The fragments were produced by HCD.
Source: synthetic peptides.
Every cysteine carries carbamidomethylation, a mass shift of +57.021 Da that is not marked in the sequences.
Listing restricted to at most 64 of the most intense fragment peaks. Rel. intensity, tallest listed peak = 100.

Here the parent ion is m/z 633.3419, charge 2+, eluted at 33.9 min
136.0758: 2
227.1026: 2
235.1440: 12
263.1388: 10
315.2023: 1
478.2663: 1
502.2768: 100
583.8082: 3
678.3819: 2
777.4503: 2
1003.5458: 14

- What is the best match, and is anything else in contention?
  {"VYPEVTVYPAK": "99%"}

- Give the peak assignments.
  136.0758 (imm Y), 227.1026 (internal-PE), 235.1440 (a2), 263.1388 (b2), 315.2023 (y3), 478.2663 (y4), 502.2768 (y9^2+), 583.8082 (y10^2+), 678.3819 (y6), 777.4503 (y7), 1003.5458 (y9)

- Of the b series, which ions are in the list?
  b2.

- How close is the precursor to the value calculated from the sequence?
  The calculated m/z comes out at 633.3424, for an error of -0.9 ppm.